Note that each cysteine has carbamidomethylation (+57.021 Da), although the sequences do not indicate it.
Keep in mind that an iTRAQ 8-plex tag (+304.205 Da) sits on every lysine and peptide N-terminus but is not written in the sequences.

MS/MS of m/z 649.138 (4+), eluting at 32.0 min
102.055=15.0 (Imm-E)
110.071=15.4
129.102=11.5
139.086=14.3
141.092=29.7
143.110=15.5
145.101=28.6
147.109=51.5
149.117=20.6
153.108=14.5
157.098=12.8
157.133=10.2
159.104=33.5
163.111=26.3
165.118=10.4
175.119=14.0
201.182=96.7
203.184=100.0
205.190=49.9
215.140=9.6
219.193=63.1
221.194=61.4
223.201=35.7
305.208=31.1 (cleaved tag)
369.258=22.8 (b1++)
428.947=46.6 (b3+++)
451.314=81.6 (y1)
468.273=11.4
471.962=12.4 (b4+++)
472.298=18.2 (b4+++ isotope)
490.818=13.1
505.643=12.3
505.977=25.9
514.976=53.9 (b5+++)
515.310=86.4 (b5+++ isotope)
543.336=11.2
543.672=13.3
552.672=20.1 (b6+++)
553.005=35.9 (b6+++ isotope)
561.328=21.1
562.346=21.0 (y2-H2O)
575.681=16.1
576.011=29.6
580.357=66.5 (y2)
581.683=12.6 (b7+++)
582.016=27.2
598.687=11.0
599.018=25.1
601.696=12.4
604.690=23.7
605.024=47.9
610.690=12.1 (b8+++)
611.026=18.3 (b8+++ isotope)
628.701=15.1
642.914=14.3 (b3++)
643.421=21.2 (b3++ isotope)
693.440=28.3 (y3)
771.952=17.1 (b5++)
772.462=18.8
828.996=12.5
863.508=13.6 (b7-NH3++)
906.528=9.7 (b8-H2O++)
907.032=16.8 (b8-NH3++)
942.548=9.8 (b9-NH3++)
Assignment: KKDEELSSALEK
Estimated probability: 99%
Calculated mass: 2592.5409 Da
Share of listed intensity explained: 39%
Backbone bonds with an ion: 10 of 11
Neutral mass: 2592.523 Da

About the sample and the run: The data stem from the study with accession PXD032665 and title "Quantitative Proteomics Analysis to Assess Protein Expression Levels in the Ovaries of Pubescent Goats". Derived from Capra hircus. Conditions of this sample: strain: Anhui white goat; material: ovary; itraq mix: prepubertal and pubertal ovaries. Enzymatic digestion was performed using trypsin. The mass spectrometer used for acquisition was Q Exactive HF.